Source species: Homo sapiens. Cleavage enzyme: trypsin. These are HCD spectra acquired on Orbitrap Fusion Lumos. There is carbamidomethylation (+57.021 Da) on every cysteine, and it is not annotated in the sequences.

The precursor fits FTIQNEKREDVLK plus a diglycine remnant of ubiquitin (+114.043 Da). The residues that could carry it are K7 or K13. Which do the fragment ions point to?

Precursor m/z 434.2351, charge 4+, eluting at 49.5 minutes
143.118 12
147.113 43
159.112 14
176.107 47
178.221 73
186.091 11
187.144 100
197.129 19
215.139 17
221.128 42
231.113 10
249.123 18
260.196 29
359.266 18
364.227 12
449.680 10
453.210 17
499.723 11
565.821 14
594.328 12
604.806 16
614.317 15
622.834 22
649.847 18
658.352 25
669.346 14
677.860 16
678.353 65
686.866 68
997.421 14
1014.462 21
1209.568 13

Site = K7; peptide = FTIQNEK(+114.04)REDVLK. The site that agrees with y1 at 147.113, y2 at 260.196 and y3 at 359.266 is K7 and not K13.

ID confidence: 99%
Fragment ions: {"147.113": "y1", "187.144": "int TI-28", "197.129": "int TI-18", "215.139": "int TI", "221.128": "a2", "231.113": "b2-18", "249.123": "b2", "260.196": "y2", "359.266": "y3", "565.821": "y8^2", "614.317": "y9-17^2", "622.834": "y9^2", "677.860": "y10-18^2", "678.353": "y10-17^2", "686.866": "y10^2"}